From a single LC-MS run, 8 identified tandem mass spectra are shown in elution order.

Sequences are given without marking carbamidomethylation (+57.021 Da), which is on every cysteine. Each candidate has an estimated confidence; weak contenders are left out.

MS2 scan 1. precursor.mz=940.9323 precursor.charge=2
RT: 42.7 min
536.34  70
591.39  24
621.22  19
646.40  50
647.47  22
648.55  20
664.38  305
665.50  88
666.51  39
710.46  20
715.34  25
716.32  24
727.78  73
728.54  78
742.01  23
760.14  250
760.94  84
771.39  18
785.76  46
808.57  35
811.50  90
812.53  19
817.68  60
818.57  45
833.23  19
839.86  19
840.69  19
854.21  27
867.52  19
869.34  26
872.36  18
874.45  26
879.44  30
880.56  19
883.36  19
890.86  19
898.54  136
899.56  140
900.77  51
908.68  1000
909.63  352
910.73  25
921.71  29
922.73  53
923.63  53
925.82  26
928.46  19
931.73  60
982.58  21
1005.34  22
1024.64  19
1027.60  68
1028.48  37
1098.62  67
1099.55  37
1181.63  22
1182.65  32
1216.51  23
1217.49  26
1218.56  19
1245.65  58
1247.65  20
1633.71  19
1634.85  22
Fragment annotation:
y5: 664.38
y6 +F: 811.50
y7 +S: 898.54
y8 +E: 1027.60
y9 +A: 1098.62
y10 +M(ox): 1245.65
y13²⁺ +SGE: 760.14
b9: 982.58
b11 +SF: 1216.51
y5-H2O: 646.40
y5 iso1: 665.50
y6 iso1: 812.53
y8 iso1: 1028.48
y9 iso1: 1099.55
Candidate peptides:
1. FVDSGEM(ox)AESFPYRTK with an M+1 precursor [95%]
PTMs: oxidation on M7; Monoisotopic mass: 1878.8458 Da; Stretches of unproven order: F1-D3, S4-E6, P12-K16

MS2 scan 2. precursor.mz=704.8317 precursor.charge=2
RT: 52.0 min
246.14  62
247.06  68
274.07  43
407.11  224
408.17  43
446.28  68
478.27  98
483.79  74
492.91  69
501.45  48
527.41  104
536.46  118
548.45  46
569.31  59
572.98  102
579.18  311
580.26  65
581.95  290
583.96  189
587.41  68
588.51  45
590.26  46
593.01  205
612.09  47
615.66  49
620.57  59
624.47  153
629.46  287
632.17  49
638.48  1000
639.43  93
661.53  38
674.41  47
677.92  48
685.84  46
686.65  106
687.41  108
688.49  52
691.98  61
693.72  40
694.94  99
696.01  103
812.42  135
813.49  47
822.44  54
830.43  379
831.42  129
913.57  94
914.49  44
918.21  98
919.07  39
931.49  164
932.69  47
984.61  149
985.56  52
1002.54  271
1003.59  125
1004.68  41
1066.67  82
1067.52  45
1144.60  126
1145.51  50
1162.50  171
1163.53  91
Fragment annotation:
y2 +LD: 247.06
y3 +C: 407.11
y4 +A: 478.27
y5 +T: 579.18
y8 +SGV: 822.44
b5: 587.41
b6 +S: 674.41
b8 +GV: 830.43
b9 +T: 931.49
b10 +A: 1002.54
b11 +C: 1162.50
b11²⁺: 581.95
b12²⁺ +L: 638.48
b5-H2O: 569.31
b8-H2O: 812.42
b11-H2O: 1144.60
parent-H2O²⁺: 696.01
y3 iso1: 408.17
y5 iso1: 580.26
b8 iso1: 831.42
b9 iso1: 932.69
b10 iso1: 1003.59
b11 iso1: 1163.53
Candidate peptides:
1. EGRPFSGVTACLD [99%]
PTMs: only the fixed ones; Monoisotopic mass: 1407.6453 Da; Stretches of unproven order: E1-F5, G7-V8

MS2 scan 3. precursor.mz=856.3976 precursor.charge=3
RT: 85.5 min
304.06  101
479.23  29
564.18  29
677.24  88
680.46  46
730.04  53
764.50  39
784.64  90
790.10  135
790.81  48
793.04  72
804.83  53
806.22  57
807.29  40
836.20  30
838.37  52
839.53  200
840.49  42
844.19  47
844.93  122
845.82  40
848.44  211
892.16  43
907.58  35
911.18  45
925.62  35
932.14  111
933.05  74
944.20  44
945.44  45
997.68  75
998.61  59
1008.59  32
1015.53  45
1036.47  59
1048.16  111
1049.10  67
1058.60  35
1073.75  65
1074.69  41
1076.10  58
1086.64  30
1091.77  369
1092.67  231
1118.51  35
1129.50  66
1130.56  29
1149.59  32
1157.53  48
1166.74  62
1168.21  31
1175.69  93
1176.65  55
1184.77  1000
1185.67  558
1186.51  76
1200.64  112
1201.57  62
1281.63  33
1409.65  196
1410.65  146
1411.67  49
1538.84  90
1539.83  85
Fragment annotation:
y11²⁺: 680.46
y12²⁺ +V: 730.04
y15²⁺ +CML: 932.14
y16²⁺ +M: 997.68
y17²⁺ +T: 1048.16
y18²⁺ +S: 1091.77
y19²⁺ +W: 1184.77
y19³⁺: 790.10
b14²⁺: 844.93
y19-H2O²⁺: 1175.69
b7-NH3: 848.44
a6: 677.24
Candidate peptides:
1. AQWSTMCMLVELHTQSQDRFV [90%]
PTMs: only the fixed ones; Monoisotopic mass: 2566.1767 Da; Stretches of unproven order: A1-Q2, C7-L9, E11-T14, Q15-V21

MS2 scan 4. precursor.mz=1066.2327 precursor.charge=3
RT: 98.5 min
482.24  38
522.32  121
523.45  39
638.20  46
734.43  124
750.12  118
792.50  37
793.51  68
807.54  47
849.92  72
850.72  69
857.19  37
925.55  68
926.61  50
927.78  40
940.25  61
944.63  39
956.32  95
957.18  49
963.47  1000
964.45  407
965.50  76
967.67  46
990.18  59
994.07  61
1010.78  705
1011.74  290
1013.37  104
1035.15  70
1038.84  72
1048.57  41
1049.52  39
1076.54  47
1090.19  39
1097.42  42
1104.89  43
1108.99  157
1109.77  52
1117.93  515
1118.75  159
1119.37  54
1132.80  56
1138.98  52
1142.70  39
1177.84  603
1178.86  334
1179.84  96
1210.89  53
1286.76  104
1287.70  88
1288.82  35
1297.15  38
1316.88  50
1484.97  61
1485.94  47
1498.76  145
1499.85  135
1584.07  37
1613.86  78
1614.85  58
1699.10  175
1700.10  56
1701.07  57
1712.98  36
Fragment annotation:
y8: 963.47
y9 +I: 1076.54
y11 +PL: 1286.76
y13 +PD: 1498.76
y13²⁺: 750.12
y14 +D: 1613.86
y14²⁺: 807.54
y15 +V: 1712.98
y15²⁺: 857.19
y18²⁺ +PPI: 1010.78
b12: 1177.84
b15 +PPI: 1484.97
b16 +V: 1584.07
b17 +D: 1699.10
b19²⁺ +PD: 956.32
b22²⁺ +PLI: 1117.93
b22-H2O²⁺: 1108.99
b15-H2O²⁺ or b15-NH3²⁺: 734.43
y8 iso1: 964.45
b12 iso1: 1178.86
y11 iso1: 1287.70
b15 iso1: 1485.94
y13 iso1: 1499.85
y14 iso1: 1614.85
b17 iso1: 1700.10
Candidate peptides:
1. IRLIAGPAANSLPPIVDPDPLIPCDLMDGR [90%]
PTMs: only the fixed ones; Monoisotopic mass: 3195.6784 Da; Stretches of unproven order: I1-L12, P13-I15, P18-D19, P20-L21, P23-R30

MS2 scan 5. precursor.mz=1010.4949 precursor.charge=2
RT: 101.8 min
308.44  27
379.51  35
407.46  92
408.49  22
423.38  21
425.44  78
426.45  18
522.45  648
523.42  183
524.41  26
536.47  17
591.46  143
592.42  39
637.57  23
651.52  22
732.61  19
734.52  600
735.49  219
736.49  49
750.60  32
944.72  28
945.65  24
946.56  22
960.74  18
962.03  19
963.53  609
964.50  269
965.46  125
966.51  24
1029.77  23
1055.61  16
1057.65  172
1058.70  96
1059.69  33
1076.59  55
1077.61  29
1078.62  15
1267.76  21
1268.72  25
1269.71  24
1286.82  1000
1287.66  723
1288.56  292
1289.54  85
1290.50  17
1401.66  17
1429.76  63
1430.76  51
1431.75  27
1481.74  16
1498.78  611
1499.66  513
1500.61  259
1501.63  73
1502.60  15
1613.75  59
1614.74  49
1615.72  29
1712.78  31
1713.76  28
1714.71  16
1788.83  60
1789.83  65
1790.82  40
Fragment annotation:
y8: 963.53
y9 +I: 1076.59
y11 +PL: 1286.82
y13 +PD: 1498.78
y14 +D: 1613.75
y15 +V: 1712.78
b3 +PPI: 308.44
b4 +V: 407.46
b5 +D: 522.45
b7 +PD: 734.52
b9 +PL: 944.72
b10 +I: 1057.65
b13 +PCD: 1429.76
b16 +LMD: 1788.83
y11-H2O: 1268.72
a4: 379.51
a10: 1029.77
y5 or a6: 591.46
b4 iso1: 408.49
b5 iso1: 523.42
b7 iso1: 735.49
y8 iso1: 964.50
b10 iso1: 1058.70
y9 iso1: 1077.61
y11 iso1: 1287.66
b13 iso1: 1430.76
y13 iso1: 1499.66
y14 iso1: 1614.74
y15 iso1: 1713.76
b16 iso1: 1789.83
Candidate peptides:
1. PPIVDPDPLIPCDLMDGR [99%]
PTMs: only the fixed ones; Monoisotopic mass: 2018.9805 Da; Stretches of unproven order: P1-I3, P6-D7, P8-L9, P11-D13, L14-D16, G17-R18

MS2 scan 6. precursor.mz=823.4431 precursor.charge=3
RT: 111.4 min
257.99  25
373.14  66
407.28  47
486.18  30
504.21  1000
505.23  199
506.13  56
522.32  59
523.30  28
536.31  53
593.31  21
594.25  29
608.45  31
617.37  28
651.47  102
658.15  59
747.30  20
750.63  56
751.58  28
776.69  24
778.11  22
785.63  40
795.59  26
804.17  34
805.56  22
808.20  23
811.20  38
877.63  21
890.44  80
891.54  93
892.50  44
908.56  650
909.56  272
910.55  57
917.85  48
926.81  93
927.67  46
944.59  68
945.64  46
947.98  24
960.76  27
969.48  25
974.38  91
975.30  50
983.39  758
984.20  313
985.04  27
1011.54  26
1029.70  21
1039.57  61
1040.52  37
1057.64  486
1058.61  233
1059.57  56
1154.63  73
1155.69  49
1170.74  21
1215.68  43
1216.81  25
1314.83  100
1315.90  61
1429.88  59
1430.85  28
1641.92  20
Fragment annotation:
y3 +CDL: 407.28
y4 +P: 504.21
y5 +I: 617.37
y9: 1039.57
y10 +D: 1154.63
y20²⁺: 1057.64
b9: 795.59
b10 +L: 908.56
b13 +PPI: 1215.68
b13²⁺: 608.45
b14 +V: 1314.83
b14²⁺: 658.15
b15 +D: 1429.88
b17 +PD: 1641.92
b19²⁺ +PL: 926.81
b20²⁺ +I: 983.39
y4-H2O: 486.18
b10-H2O: 890.44
b10-NH3: 891.54
b20-H2O²⁺: 974.38
y4 iso1: 505.23
b10-NH3 iso1: 892.50
b10 iso1: 909.56
y9 iso1: 1040.52
y10 iso1: 1155.69
b13 iso1: 1216.81
b14 iso1: 1315.90
b15 iso1: 1430.85
Candidate peptides:
1. LIAGPAANSLPPIVDPDPLIPCDL [90%]
PTMs: only the fixed ones; Monoisotopic mass: 2467.3032 Da; Stretches of unproven order: L1-G4, P5-S9, P11-I13, P16-D17, P18-L19, C22-L24

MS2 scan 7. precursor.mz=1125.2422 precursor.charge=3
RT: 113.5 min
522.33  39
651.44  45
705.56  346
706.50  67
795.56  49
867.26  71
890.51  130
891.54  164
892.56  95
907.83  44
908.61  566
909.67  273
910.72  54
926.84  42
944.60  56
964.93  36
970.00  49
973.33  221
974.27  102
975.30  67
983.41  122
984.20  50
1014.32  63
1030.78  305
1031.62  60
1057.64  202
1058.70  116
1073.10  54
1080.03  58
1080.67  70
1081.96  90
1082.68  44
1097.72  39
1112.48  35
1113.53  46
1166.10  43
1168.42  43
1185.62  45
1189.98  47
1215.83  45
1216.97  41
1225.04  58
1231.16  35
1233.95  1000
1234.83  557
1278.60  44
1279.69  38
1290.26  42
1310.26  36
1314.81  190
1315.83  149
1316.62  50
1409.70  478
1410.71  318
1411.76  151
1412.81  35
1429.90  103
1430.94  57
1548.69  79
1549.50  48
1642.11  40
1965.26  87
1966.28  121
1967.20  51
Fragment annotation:
y12: 1409.70
y12²⁺: 705.56
y17²⁺: 973.33
y18²⁺ +D: 1030.78
y19²⁺ +V: 1080.03
y22²⁺ +PPI: 1233.95
y23²⁺ +L: 1290.26
b9: 795.56
b10 +L: 908.61
b13 +PPI: 1215.83
b14 +V: 1314.81
b15 +D: 1429.90
b19²⁺: 926.84
b20 +I: 1965.26
b20²⁺: 983.41
b10-H2O: 890.51
b10-NH3: 891.54
b10-NH3 iso1: 892.56
b10 iso1: 909.67
b13 iso1: 1216.97
b14 iso1: 1315.83
y12 iso1: 1410.71
b15 iso1: 1430.94
b20 iso1: 1966.28
Candidate peptides:
1. LIAGPAANSLPPIVDPDPLIPCDLMDGRDAFL [90%]
PTMs: only the fixed ones; Monoisotopic mass: 3372.7098 Da; Stretches of unproven order: L1-S9, P11-I13, P16-L19, P21-L32

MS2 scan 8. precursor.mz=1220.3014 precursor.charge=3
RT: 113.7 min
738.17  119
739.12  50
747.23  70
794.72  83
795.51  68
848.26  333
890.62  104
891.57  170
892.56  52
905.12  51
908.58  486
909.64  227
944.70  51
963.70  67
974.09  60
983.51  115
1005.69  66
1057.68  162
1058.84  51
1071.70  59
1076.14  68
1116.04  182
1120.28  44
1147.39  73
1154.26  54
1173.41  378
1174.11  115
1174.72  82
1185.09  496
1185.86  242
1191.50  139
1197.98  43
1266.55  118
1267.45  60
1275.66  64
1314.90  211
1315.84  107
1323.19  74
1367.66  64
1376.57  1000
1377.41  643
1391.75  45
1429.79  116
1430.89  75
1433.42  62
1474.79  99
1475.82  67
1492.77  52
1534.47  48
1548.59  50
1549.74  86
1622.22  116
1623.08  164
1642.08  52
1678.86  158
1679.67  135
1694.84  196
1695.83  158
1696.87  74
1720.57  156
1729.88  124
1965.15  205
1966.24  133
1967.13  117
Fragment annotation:
y9: 963.70
y15: 1694.84
y15²⁺: 848.26
y20²⁺: 1116.04
y21²⁺ +D: 1173.41
y25²⁺: 1376.57
b10: 908.58
b11 +P: 1005.69
b14 +PIV: 1314.90
b15 +D: 1429.79
b17 +PD: 1642.08
b20 +PLI: 1965.15
b20²⁺: 983.51
b30²⁺: 1548.59
b31²⁺ +F: 1622.22
y11-H2O: 1191.50
b10-H2O: 890.62
b10-NH3: 891.57
b20-H2O²⁺: 974.09
b10-NH3 iso1: 892.56
b10 iso1: 909.64
b14 iso1: 1315.84
b15 iso1: 1430.89
y15 iso1: 1695.83
b20 iso1: 1966.24
Candidate peptides:
1. LIAGPAANSLPPIVDPDPLIPCDLMDGRDAFLTLA [90%]
PTMs: only the fixed ones; Monoisotopic mass: 3657.8786 Da; Stretches of unproven order: L1-L10, P12-V14, P16-D17, P18-I20, P21-D26, G27-A30, L32-A35

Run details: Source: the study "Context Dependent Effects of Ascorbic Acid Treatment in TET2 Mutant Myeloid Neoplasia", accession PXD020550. The sample under study is from Homo sapiens. Protease for the digest: trypsin. Precursors were fragmented using CID; instrument: LTQ Orbitrap Elite. Fragment m/z values are accurate only to about 0.5.